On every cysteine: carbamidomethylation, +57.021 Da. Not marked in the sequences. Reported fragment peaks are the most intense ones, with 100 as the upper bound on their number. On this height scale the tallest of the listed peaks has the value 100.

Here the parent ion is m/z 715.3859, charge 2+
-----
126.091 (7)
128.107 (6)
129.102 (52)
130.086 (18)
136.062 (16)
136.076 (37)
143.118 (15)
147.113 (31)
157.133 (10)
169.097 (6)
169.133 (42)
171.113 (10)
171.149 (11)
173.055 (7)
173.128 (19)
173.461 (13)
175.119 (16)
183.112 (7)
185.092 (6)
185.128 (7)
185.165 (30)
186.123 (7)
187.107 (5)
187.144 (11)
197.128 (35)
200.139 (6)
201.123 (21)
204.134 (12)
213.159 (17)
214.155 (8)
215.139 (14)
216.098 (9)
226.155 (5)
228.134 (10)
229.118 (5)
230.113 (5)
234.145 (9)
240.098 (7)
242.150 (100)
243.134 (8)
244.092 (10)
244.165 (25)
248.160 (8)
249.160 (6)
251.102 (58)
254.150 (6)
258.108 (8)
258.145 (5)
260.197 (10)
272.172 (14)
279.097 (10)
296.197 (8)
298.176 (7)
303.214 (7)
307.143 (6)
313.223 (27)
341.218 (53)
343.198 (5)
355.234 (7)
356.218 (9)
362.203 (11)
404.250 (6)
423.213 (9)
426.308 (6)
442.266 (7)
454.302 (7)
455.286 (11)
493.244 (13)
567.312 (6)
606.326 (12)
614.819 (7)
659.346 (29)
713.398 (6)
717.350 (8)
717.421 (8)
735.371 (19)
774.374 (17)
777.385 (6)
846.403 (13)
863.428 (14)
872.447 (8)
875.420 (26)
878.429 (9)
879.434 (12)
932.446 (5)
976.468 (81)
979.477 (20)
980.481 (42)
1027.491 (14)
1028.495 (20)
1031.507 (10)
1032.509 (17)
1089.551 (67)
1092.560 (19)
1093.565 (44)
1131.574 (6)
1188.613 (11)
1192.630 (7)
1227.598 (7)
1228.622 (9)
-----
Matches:
1) GALVITTDTANTPR	secure
Modified residues: none | Formula: C60H104N18O22 | Intensity explained: 29% | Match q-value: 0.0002 | Order not shown by the fragments: G1-L3, T9-T12
Assigned peaks:
175.119	y_1
214.155	a_3
242.150	b_3
272.172	y_2
313.223	a_4
341.218	b_4
426.308	a_5
454.302	b_5
659.346	y_6
774.374	y_7
875.420	y_8
976.468	y_9
1089.551	y_10
1188.613	y_11

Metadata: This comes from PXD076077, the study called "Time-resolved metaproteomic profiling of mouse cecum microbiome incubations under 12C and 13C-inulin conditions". Digestion of the proteins employed trypsin. Acquisition: HCD on Orbitrap Fusion.